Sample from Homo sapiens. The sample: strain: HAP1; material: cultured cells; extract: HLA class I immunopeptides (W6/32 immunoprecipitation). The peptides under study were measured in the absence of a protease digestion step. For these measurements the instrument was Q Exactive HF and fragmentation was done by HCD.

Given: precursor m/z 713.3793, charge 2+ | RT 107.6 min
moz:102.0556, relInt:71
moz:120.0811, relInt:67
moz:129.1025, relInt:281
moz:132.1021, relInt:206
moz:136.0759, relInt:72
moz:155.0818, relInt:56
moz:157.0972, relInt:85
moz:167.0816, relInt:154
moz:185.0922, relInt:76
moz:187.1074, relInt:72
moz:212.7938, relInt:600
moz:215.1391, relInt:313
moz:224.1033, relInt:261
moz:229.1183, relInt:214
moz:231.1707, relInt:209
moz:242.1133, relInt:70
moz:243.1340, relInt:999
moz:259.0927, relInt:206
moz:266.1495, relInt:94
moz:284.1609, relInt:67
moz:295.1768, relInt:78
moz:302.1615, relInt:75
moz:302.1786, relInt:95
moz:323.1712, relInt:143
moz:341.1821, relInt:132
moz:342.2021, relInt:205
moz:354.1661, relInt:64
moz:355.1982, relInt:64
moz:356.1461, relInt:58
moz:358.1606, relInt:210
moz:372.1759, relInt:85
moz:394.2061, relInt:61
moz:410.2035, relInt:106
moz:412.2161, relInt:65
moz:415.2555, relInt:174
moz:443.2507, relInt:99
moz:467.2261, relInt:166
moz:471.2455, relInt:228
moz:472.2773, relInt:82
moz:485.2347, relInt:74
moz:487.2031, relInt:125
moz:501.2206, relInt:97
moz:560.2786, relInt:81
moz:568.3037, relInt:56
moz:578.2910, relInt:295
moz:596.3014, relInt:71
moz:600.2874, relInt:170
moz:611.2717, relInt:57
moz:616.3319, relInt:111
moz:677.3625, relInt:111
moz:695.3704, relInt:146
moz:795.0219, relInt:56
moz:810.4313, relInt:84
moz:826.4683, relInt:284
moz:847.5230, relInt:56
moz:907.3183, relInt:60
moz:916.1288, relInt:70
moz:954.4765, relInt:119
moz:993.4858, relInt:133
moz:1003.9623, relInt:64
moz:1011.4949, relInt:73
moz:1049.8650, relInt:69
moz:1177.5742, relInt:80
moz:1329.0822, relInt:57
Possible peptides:
#1 LEVEEPLGSGPSVL, probability 99%
Modifications: none | Share of listed intensity explained: 53% | Cleavages seen: 9 of 13 | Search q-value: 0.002 | From protein: Lamin-B2 (LMNB2, Q03252) | Position in protein: 439-452 | Species: Homo sapiens
Assignments: E immonium (102.06), y1 (132.10), a2 (215.14), internal SGP-H2O (224.10), y2 (231.17), internal SGP (242.11), b2 (243.13), internal PSV-H2O (266.15), internal PSV (284.16), internal GPSV (341.18), b3 (342.20), internal PLGS (355.20), internal EEP (356.15), internal EVE (358.16), y4 (415.26), a4 (443.25), b4 (471.25), y5 (472.28), internal EVEE (487.20), b5 (600.29), y7 (616.33), b7 (810.43), y9 (826.47), b9 (954.48), b10-H2O (993.49), b10 (1011.49), b12-H2O (1177.57)